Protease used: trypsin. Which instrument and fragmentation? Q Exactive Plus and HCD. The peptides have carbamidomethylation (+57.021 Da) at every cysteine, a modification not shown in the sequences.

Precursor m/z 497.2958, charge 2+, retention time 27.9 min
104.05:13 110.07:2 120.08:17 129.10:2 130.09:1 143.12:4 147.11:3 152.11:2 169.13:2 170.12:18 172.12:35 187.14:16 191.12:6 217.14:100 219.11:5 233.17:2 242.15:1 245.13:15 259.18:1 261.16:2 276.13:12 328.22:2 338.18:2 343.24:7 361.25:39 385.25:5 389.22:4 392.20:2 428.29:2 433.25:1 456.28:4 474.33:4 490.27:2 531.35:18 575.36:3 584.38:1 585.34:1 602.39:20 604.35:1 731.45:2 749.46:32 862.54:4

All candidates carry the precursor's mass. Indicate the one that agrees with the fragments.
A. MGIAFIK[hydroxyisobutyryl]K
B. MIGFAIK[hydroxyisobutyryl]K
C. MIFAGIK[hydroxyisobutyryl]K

C fits best. Matching the b and y ions to the spectrum gives 4 for A, 6 for B and 9 for C.

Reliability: 90%
What each peak is:
* 147.11 = y1
* 361.25 = y2
* 474.33 = y3
* 531.35 = y4
* 602.39 = y5
* 749.46 = y6
* 862.54 = y7
* 245.13 = b2
* 392.20 = b3
* 129.10 = y1-H2O
* 130.09 = y1-NH3
* 343.24 = y2-H2O
* 217.14 = a2
* 191.12 = internal FA-CO
* 219.11 = internal FA
* 242.15 = internal AGI
* 261.16 = internal IF
* 276.13 = internal FAG
* 328.22 = internal IK[hydroxyisobutyryl]
* 385.25 = internal GIK[hydroxyisobutyryl]
* 389.22 = internal IFAG
* 456.28 = internal AGIK[hydroxyisobutyryl]
* 104.05 = imm(M)
* 120.08 = imm(F)